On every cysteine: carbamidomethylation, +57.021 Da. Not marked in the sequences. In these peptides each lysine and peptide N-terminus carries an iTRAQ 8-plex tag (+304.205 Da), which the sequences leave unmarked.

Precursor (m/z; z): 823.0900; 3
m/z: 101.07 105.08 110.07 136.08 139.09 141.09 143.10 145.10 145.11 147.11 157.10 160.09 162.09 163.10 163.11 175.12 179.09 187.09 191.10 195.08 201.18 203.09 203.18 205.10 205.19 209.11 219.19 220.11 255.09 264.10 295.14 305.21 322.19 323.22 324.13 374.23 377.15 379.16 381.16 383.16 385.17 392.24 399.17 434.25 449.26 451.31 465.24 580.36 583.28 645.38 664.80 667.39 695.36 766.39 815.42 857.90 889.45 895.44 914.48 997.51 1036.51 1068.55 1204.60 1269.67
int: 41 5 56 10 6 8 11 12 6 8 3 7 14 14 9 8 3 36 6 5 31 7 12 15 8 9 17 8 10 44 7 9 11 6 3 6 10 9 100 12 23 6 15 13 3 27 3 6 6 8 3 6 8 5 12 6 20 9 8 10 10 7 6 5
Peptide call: SGPVEDFVSLAM[Oxidation]VGGHLEFR
Chance of being right: 90%
Next best: none close
Mods: oxidation on M12; Molecular formula: C103[13C]7H171N28[15N]O33S
Assignments:
110.07 → imm H
175.12 → y1
305.21 → cleaved tag
322.19 → y2
392.24 → b1
449.26 → b2
645.38 → b4
815.42 → y7
889.45 → b6
914.48 → y8
997.51 → y9-CH4SO
1036.51 → b7
1068.55 → y10-CH4SO
1204.60 → b9-H2O

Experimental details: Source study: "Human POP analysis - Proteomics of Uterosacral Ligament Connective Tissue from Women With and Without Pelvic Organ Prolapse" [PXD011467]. Sample species: Homo sapiens. Sample conditions: material: uterosacral ligament connective tissue. Enzyme used for proteolysis: trypsin. The instrument in this experiment was Q Exactive.